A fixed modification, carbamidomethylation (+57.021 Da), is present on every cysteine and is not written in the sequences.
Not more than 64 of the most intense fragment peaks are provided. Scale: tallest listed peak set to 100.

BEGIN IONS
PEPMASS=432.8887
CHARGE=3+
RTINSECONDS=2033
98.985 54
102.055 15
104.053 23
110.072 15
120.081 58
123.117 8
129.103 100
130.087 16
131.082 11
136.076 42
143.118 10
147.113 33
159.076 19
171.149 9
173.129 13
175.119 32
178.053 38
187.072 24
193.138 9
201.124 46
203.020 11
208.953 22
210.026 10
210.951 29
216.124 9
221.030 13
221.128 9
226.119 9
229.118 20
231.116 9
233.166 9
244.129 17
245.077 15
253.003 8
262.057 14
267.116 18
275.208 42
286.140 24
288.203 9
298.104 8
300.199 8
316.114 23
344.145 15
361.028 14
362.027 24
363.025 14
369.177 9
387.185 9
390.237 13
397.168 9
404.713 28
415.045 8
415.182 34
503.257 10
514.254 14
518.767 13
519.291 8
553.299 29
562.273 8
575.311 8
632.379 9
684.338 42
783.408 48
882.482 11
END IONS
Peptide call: VEDAVVMYDKK [very strong]
Molecular formula: C57H93N13O19S; Theoretical neutral mass: 1295.6431 Da; Mass error: +0.9 ppm; Bonds covered: 9 of 10; Protein: RNA-binding protein, putative (Esi_0208_0011, D7FQT7); Location: 201-211; Neutral mass: 1295.644 Da; Order not fixed by the main ion series: V1-E2
Explained peaks: imm(E) = 102.055, imm(M) = 104.053, y(1)-H2O = 129.103, y(1)-NH3 = 130.087, imm(Y) = 136.076, y(1) = 147.113, a(2) = 201.124, b(2) = 229.118, y(2) = 275.208, internal DAV = 286.140, internal EDA-H2O = 298.104, internal EDA = 316.114, b(3) = 344.145, a(4) = 387.185, y(3) = 390.237, b(4)-H2O = 397.168, b(4) = 415.182, b(5) = 514.254, y(4) = 553.299, y(5) = 684.338, y(6) = 783.408, y(7) = 882.482

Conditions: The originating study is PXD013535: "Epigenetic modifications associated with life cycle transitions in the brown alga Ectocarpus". The sample comes from Ectocarpus siliculosus. Sample details: strain: Ec32; material: histones from isolated nuclei; extract: acid-extracted histones, SDS-PAGE gel band, protease digest. Proteins were subjected to digestion with trypsin. MS2 spectra: HCD, acquired on Q Exactive HF-X.